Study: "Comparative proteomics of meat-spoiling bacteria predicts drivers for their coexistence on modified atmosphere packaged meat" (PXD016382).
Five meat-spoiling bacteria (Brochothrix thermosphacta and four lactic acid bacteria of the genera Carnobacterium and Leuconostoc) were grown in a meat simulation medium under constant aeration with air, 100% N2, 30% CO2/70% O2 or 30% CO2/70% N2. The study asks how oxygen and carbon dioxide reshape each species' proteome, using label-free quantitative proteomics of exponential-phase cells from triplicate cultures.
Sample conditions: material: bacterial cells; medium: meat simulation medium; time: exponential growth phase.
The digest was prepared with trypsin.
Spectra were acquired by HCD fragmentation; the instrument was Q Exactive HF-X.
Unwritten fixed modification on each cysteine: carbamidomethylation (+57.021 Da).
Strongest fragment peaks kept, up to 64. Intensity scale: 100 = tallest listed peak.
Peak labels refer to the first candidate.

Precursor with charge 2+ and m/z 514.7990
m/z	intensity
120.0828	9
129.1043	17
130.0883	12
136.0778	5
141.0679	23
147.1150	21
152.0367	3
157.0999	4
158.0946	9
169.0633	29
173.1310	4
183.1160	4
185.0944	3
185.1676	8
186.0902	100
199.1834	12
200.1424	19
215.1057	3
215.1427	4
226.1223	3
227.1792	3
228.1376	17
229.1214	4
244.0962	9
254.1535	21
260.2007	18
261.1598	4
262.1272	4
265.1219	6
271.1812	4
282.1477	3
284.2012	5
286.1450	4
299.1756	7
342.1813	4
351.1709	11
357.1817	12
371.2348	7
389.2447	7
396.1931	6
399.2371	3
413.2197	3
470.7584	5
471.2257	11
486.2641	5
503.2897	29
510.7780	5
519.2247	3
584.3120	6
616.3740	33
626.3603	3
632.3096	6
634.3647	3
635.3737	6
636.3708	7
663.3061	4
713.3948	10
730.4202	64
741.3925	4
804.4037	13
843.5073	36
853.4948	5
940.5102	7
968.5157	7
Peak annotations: 147.1150 y1+; 260.2007 y2+; 389.2447 y3+; 503.2897 y4+; 616.3740 y5+; 730.4202 y6+; 843.5073 y7+; 186.0902 b2+; 299.1756 b3+; 413.2197 b4+; 129.1043 y1-H2O+; 130.0883 y1-NH3+; 371.2348 y3-H2O+; 486.2641 y4-NH3+; 713.3948 y6-NH3+; 169.0633 b2-NH3+; 282.1477 b3-NH3+; 396.1931 b4-NH3+; 158.0946 a2+; 271.1812 a3+; 200.1424 internal-NI-CO; 228.1376 internal-NI; 244.0962 internal-NE; 342.1813 internal-NIN; 357.1817 internal-INE; 471.2257 internal-NINE
Candidate peptides:
#1 ANININELK, 0.99
PTMs: none; Molecular formula: C44H77N13O15; Theoretical neutral mass: 1027.5662 Da; Mass error: +16.7 ppm; Matched intensity: 68%; Bond coverage: 7 of 8; Neutral mass: 1027.583 Da; Stretches of unproven order: A1-N2